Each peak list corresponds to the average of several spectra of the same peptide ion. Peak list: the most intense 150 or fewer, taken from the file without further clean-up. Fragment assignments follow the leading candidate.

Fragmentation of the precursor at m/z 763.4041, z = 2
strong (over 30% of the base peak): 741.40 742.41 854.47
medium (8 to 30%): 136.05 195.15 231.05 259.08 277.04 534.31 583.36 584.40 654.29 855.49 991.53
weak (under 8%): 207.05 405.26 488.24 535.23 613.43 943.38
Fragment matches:
y5	583.36
y7 +SA	741.40
y8 +I	854.47
y9 +H	991.53
b2 +EE	259.08
b8	943.38
a2	231.05
y6 or b5-18	654.29
y5 iso1	584.40
y7 iso1	742.41
y8 iso1	855.49
Suggested sequence: EEFEHISAPVLVR (confident)
Chemical formula: C69H108N18O21 | Matched intensity: 83% | Order not fixed by the main ion series: F3-E4, S7-A8, P9-R13

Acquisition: The analysed material came from Zea mays. Acquired with HCD fragmentation. Expect fragment mass errors of up to 0.5 m/z.